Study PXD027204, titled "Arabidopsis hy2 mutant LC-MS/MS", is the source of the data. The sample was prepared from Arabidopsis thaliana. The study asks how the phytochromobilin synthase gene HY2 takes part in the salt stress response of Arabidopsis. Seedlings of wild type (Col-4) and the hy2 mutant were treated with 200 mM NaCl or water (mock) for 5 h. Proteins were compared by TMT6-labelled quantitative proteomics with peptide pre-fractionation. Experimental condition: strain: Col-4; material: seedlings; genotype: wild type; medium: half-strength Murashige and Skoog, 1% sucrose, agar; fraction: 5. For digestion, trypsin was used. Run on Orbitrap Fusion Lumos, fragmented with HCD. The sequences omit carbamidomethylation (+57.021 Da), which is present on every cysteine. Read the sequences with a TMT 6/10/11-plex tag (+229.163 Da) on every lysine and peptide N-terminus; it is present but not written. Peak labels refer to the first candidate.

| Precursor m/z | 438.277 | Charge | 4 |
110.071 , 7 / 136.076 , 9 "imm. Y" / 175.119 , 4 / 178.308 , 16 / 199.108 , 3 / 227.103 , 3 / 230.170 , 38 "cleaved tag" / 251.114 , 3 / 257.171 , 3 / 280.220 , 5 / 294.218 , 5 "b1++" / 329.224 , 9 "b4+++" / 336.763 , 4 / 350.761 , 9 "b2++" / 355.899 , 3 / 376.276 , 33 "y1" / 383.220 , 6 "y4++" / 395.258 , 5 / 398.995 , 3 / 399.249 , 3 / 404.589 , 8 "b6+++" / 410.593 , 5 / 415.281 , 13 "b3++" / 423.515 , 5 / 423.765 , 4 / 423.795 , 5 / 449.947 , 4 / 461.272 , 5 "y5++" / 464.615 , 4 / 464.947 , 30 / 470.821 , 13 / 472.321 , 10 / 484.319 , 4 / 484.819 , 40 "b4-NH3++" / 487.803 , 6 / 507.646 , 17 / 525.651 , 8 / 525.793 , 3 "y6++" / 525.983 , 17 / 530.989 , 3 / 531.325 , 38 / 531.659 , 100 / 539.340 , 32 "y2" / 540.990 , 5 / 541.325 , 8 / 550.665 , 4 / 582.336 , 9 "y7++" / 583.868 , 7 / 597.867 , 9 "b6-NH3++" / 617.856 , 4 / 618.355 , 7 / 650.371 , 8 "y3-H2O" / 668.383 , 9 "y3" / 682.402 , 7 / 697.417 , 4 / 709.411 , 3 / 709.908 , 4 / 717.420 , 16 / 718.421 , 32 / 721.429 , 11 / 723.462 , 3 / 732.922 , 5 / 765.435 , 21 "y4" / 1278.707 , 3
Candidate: KIERPEYK
Match confidence: very high, 99%
Not ruled out: none
PTMs: only the fixed ones; Theoretical neutral mass: 1749.0757 Da; Intensity explained: 37%; Bond coverage: 7 of 7; Precursor neutral mass: 1749.079 Da; Order not fixed by the main ion series: none